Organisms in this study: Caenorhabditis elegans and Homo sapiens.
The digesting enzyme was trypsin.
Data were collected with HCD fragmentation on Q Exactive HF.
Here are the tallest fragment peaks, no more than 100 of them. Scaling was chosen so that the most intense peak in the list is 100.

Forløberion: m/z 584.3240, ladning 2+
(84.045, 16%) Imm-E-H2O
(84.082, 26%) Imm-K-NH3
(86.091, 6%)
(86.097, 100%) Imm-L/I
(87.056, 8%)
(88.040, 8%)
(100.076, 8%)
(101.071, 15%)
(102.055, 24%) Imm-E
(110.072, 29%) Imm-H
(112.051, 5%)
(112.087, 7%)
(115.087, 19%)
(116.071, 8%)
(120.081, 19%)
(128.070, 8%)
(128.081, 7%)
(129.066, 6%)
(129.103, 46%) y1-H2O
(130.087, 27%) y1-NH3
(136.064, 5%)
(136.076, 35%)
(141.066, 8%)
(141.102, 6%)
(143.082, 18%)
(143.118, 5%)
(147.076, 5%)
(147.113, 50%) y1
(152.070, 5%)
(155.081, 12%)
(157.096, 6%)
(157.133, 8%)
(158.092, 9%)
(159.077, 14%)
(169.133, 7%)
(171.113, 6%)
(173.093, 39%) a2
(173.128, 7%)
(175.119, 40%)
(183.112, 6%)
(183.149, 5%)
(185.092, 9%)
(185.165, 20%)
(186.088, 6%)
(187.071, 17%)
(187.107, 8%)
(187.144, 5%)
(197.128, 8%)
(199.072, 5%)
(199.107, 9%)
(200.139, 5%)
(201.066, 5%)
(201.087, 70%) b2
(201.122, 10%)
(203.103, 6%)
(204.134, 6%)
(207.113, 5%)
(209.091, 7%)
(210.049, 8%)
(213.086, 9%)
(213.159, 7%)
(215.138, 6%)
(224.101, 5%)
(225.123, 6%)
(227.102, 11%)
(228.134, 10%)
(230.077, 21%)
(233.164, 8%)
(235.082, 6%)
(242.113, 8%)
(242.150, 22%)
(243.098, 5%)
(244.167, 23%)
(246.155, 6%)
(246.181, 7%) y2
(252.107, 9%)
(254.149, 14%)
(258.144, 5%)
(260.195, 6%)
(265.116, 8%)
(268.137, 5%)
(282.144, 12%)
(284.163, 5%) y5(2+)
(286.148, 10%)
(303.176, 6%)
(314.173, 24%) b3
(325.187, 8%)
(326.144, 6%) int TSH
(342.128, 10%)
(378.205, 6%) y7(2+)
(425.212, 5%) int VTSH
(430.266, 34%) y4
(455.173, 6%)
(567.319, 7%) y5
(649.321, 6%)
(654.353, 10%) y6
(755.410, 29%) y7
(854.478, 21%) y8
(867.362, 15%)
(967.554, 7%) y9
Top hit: AELVTSHPSVK
Assignment confidence: very high, 99%
Modifications: none | Chemical formula: C51H86N14O17 | Matched intensity: 44% | Bond coverage: 8 of 10 | Protein match: Glutathione-independent glyoxalase DJR-1.1 (djr-1.1, P90994) | Residues: 119-129 | Protein's organism: Caenorhabditis elegans | Order not shown by the fragments: A1-E2, P8-S9